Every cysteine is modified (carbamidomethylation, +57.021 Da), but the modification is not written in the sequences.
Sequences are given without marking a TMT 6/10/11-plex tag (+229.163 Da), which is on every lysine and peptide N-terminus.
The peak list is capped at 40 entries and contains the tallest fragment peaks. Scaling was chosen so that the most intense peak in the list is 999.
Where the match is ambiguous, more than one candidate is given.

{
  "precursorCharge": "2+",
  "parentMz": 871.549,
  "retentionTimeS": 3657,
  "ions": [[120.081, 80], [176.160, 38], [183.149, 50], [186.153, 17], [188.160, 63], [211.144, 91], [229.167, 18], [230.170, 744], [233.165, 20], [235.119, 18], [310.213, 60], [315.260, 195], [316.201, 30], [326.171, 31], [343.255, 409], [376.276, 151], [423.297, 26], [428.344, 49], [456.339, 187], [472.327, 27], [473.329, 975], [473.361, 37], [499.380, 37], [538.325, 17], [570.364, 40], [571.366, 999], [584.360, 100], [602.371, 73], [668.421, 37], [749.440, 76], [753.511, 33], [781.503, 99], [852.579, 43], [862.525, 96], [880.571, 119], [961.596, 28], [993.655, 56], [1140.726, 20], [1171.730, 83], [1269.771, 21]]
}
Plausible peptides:
  LLDPLVLFEPK [very strong, 99%]
Bond coverage: 10 of 10 | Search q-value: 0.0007 | Neutral mass: 1741.083 Da
Fragment assignments: y1 (376.276), y2 (473.329), y3 (602.371), y4 (749.440), y5 (862.525), y6 (961.596), y8 (1171.730), b1 (343.255), b2 (456.339), b3 (571.366), b4 (668.421), b5 (781.503), b6 (880.571), b7 (993.655), b8 (1140.726), b9 (1269.771), y3-18 (584.360), a1 (315.260), a2 (428.344), a5 (753.511), a6 (852.579), PL-28 internal (183.149), PL internal (211.144), PLV internal (310.213), LDP internal (326.171), PLVL internal (423.297), PLVLF internal (570.364), imm F (120.081), whole tag (230.170)

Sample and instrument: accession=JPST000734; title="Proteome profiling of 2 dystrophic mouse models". The sample was taken from Mus musculus. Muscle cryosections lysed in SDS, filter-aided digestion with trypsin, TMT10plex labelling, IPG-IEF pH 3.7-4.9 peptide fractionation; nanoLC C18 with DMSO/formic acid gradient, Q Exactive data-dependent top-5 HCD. The peptides come from proteins digested with trypsin. For these measurements the instrument was Q Exactive and fragmentation was done by HCD.